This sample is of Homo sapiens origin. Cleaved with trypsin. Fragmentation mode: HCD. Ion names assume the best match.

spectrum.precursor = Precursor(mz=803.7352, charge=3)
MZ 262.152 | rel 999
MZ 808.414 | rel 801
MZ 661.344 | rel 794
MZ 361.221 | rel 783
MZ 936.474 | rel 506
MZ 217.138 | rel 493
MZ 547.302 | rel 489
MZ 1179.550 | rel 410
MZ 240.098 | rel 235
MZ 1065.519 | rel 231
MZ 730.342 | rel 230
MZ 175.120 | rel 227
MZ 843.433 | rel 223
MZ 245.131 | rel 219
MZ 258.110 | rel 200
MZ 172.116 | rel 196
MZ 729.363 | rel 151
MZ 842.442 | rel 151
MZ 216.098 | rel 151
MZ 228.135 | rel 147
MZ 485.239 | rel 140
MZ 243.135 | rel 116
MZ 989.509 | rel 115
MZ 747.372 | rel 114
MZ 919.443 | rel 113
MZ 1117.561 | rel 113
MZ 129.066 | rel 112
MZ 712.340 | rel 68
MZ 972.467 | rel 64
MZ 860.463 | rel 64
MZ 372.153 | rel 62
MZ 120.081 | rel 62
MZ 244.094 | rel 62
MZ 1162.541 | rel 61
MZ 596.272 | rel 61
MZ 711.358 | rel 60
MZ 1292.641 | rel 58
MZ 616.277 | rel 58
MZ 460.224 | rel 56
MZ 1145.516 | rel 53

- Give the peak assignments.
    175.12 y1
  262.15 y2
  361.22 y3
  547.30 y4
  661.34 y5
  808.41 y6
  936.47 y7
  1065.52 y8
  1179.55 y9
  1292.64 y10
  245.13 b2
  460.22 b4
  747.37 b7
  860.46 b8
  989.51 b9
  1117.56 b10
  919.44 y7-17
  1162.54 y9-17
  616.28 b6-18
  729.36 b7-18
  730.34 b7-17
  842.44 b8-18
  843.43 b8-17
  972.47 b9-17
  217.14 a2
  216.10 int NT
  228.14 int LN
  240.10 int EQ-18
  243.14 int LE
  244.09 int NE
  258.11 int EQ
  372.15 int NEQ
  485.24 int EQLN
  120.08 immonium F

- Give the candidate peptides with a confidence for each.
  MLNTSSLLEQLNEQFNWVSR
Confidence: confident
Other possibilities: none in contention

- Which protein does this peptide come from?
  Clusterin (CLU, P10909), residues 352 to 371.